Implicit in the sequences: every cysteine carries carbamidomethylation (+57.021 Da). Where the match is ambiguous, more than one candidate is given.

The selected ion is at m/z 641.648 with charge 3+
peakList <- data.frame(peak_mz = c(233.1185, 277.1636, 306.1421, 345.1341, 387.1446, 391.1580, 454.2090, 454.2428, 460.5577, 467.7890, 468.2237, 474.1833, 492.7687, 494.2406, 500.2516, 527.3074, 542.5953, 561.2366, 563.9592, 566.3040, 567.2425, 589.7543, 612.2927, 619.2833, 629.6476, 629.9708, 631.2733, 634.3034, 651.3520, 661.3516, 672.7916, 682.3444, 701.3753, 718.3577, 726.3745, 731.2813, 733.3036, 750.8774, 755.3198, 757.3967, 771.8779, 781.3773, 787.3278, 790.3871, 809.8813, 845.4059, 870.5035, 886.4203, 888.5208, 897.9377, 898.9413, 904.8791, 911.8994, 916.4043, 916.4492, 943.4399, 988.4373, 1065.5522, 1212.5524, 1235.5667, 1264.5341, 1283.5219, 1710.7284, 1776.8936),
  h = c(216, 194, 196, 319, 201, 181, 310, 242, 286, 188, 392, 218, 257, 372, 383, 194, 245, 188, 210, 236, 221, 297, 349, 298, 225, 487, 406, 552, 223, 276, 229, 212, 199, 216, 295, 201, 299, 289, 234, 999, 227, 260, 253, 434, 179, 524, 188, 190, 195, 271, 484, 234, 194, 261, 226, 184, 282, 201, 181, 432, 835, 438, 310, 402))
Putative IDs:
  GASQEEEKGAEYVADVLK	fairly high, 90%
Theoretical neutral mass: 1921.9269 Da
Explained intensity: 10%
Observed mass: 1921.922 Da
Order not shown by the fragments: G1-A2, S3-Q4, K8-G9, A10-K18
Matched peaks:
790.3871 → y14^2
631.2733 → b12-H2O^2
661.3516 → y12^2
897.9377 → y16^2
916.4043 → b9
731.2813 → b7

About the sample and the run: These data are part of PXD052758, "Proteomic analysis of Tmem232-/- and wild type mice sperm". The sample comes from Mus musculus. Proteins were cut into peptides with trypsin. The spectra were recorded on timsTOF Pro. Multiply charged fragments may be listed at their singly charged m/z, since the data were charge-deconvoluted.